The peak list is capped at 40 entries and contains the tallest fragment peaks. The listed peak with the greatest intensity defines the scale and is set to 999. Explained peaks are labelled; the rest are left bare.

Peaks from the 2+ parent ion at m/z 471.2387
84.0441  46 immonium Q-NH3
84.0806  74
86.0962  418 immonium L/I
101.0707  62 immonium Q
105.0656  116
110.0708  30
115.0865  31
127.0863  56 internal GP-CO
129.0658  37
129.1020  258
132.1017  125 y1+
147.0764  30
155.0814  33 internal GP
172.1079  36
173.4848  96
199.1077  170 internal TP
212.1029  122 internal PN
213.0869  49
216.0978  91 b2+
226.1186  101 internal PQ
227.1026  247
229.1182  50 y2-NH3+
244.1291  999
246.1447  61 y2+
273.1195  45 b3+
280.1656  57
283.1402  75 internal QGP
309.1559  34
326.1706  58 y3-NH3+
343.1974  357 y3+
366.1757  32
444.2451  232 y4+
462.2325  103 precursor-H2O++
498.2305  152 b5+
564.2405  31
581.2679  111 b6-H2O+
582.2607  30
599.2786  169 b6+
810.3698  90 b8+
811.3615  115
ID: SQGPQTPNI
Confidence: 0.99
PTMs: none | Calculated mass: 940.4614 Da | Error: +1.5 ppm | Bond coverage: 6 of 8 | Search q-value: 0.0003 | From protein: Protein bicaudal D homolog 1 (BICD1, Q96G01) | Taxon: Homo sapiens | Order not shown by the fragments: S1-Q2, P4-Q5

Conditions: Source species: Homo sapiens. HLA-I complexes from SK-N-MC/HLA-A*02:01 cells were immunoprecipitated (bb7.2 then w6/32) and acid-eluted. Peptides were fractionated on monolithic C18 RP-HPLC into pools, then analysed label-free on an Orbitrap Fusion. Sample details: run type: fraction series; strain: SK-N-MC expressing HLA-A*02:01; material: cells; health: Ewing sarcoma; treatment: interferon gamma; dose: 100 IU/mL; time: 24 h; extract: HLA class I peptides (bb7.2 immunoprecipitation); fraction: 2. Measurement was carried out with no protease digestion. MS instrument: Orbitrap Fusion | fragmentation: HCD.